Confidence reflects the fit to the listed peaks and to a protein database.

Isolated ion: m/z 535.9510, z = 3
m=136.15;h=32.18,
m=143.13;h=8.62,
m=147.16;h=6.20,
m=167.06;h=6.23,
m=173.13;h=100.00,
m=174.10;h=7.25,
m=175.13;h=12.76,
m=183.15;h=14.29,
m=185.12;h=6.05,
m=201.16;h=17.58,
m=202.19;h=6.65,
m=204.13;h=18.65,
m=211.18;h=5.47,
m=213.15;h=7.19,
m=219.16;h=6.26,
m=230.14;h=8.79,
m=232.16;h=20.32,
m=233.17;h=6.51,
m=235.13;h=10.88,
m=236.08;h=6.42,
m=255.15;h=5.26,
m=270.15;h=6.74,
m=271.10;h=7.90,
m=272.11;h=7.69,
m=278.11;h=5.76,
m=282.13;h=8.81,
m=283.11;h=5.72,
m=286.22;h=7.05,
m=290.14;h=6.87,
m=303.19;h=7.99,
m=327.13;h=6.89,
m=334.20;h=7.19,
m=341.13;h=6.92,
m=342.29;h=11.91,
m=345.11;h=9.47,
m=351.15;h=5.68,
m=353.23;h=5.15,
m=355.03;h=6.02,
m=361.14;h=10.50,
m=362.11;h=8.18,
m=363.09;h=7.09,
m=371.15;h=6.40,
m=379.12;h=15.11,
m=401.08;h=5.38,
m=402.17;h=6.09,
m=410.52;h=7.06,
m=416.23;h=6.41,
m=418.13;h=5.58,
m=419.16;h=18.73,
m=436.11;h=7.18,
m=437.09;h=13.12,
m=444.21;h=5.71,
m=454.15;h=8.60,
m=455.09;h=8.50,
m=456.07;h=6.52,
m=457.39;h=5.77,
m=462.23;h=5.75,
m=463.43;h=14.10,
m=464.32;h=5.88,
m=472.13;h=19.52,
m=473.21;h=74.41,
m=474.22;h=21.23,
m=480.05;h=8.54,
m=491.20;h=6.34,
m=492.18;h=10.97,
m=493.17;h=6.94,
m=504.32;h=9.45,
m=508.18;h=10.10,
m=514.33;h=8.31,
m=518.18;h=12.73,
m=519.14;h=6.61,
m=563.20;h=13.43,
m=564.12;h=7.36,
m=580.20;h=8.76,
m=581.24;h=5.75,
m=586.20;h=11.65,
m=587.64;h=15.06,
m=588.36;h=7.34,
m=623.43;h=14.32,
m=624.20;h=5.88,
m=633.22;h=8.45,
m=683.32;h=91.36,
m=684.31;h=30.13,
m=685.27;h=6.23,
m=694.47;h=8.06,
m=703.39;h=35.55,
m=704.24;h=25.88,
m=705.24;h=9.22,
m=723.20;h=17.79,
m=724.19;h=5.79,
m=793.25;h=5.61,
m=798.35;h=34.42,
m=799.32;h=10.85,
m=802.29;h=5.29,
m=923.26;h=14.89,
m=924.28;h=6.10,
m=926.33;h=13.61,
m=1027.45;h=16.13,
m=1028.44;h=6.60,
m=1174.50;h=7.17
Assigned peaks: {"y1 +R": 175.13, "y2 +Q": 303.19, "y3 +I": 416.23, "y4 +G": 473.21, "y5 +I": 586.20, "y6 +P": 683.32, "y6++": 342.29, "y7 +D": 798.35, "y8 +K": 926.33, "y9 +T": 1027.45, "y9++": 514.33, "y10 +F": 1174.50, "y11++ +A": 623.43, "y12++ +C[Carbamidomethyl]": 703.39, "b2 +SL": 201.16, "b3 +C[Carbamidomethyl]": 361.14, "b8": 923.26, "b8++": 462.23, "y12-H2O++": 694.47, "a2": 173.13, "y4 M+1": 474.22, "y6 M+1": 684.31, "y7 M+1": 799.32, "b8 M+1": 924.28, "y9 M+1": 1028.44}
Assignment: SLC[Carbamidomethyl]AFTKDPIGIQR, near certain, 99%
Precursor mass error: -2.0 ppm
Cleavages seen: 12 of 13
Measured neutral mass: 1604.831 Da
Stretches of unproven order: S1-L2

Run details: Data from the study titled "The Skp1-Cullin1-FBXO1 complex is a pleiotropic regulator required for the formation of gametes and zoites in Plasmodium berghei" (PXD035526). Sample origin: Plasmodium berghei anka. The study examines the role of the SKP1/Cullin1/FBXO1 E3 ubiquitin ligase complex across Plasmodium berghei development. These runs are anti-HA co-immunoprecipitations of HA-tagged complex components (for example RBX1, SKP1, FBXO1, FBXL2, CDPK1) from purified gametocytes or ookinetes, compared with untagged wild-type controls, to identify interacting proteins. Conditions of this sample: strain: ANKA; extract: anti-HA co-immunoprecipitation. Low-resolution MS/MS; allow 0.5 m/z on fragment masses.